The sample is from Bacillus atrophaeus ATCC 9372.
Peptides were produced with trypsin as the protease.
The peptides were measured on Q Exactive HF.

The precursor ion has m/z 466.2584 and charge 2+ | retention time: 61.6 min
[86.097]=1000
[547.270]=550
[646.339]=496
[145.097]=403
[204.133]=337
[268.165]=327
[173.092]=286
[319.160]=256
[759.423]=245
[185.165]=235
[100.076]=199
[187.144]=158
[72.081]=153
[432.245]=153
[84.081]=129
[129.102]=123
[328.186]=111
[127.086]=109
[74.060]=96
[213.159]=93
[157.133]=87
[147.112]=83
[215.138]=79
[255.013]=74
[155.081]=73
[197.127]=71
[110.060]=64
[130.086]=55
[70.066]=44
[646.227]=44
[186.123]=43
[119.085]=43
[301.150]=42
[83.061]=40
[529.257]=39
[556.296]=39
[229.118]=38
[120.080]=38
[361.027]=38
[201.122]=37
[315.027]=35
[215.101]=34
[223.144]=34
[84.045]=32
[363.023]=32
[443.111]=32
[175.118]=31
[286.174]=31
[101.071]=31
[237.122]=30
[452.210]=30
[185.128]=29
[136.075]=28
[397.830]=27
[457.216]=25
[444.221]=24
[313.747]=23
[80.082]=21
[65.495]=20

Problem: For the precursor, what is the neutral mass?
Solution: 930.502 Da = 2 × (m/z − 1.00728).

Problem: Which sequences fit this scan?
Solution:
1. ATLVDIDGK: near certain

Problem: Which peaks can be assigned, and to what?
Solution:
72.081  Imm-V
74.060  Imm-T
84.081  Imm-K-NH3
86.097  Imm-L/I
129.102  y1-H2O+
130.086  y1-NH3+
145.097  a2+
147.112  y1+
155.081  b2-H2O+
173.092  b2+
185.165  int. LV-CO
186.123  y2-H2O+
187.144  int. TL-CO
197.127  int. TL-H2O
201.122  int. DI-CO
204.133  y2+
213.159  int. LV
215.101  int. VD
215.138  int. TL
229.118  int. DI
268.165  b3-H2O+
286.174  b3+
301.150  y3-H2O+
319.160  y3+
328.186  int. LVD
432.245  y4+
529.257  y5-H2O+
547.270  y5+
646.339  y6+
759.423  y7+

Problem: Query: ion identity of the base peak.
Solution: m/z 86.097 is Imm-L/I: the immonium ion of leucine or isoleucine.

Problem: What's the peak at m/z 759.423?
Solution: m/z 759.423 is labelled y7+, which refers to the last 7 residues (LVDIDGK), charge 1+.